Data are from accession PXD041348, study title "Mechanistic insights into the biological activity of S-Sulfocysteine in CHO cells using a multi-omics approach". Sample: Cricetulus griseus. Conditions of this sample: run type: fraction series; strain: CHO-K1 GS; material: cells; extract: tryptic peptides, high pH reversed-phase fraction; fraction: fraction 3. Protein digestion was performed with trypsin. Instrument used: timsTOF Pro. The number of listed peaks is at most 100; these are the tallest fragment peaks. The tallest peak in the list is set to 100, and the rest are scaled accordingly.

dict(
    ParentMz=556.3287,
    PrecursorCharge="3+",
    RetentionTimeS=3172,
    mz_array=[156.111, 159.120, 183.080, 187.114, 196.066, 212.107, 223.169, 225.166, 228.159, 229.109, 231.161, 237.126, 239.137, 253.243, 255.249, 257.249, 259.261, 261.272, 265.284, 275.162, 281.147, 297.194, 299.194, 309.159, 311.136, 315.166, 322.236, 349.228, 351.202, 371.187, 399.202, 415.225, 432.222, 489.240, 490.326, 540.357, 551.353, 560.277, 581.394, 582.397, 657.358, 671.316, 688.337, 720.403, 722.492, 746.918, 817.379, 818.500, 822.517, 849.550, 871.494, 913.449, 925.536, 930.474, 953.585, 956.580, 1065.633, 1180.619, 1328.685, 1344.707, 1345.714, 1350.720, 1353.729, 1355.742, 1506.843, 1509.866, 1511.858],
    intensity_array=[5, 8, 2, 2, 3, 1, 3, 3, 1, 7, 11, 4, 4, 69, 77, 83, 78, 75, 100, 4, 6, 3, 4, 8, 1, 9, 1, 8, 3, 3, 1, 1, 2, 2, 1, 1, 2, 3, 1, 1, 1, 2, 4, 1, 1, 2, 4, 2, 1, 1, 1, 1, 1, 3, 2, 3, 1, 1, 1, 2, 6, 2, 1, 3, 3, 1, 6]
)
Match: [+304.2071]-K[+304.2071]LEQAGAADR (probable)
Modifications: a TMTpro tag on the N-terminus and a TMTpro tag on K1 | Molecular formula: C59[13C]14H125N17[15N]4O22 | Mass error: -1.0 ppm | Bond coverage: 6 of 9 | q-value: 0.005 | Measured neutral mass: 1665.964 Da
Fragment matches: 432.222 is y4 | 489.240 is y5 | 490.326 is b3^2 | 560.277 is y6 | 671.316 is y7-NH3 | 688.337 is y7 | 817.379 is y8 | 913.449 is y9-NH3 | 930.474 is y9